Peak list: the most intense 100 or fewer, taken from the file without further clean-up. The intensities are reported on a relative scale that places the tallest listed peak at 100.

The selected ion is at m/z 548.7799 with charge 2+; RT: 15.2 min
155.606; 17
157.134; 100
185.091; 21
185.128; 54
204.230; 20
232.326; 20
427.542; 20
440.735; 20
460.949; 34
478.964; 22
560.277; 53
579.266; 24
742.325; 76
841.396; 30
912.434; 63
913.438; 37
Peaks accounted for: 579.27: y5, 742.33: y6, 841.40: y7, 912.43: y8, 185.13: b2, 157.13: a2, 913.44: y8 iso1
Hits: {"AIAVYSTEDK": 0.90}
Modifications: none
Error: +0.4 ppm
Explained intensity: 63%
Bond coverage: 4 of 9
Protein match: Superoxide dismutase copper chaperone (LOC104219749, A0A1U7VLA2)
Residues whose order the peaks leave open: A1-I2, S6-K10

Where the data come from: The sample material stems from Nicotiana benthamiana. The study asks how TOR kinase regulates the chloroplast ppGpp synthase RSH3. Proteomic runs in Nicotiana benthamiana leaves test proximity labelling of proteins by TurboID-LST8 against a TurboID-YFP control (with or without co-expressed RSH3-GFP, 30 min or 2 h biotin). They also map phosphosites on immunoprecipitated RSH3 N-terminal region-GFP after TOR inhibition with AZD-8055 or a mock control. Cleavage enzyme: trypsin. Instrument: Q Exactive; fragmentation: HCD.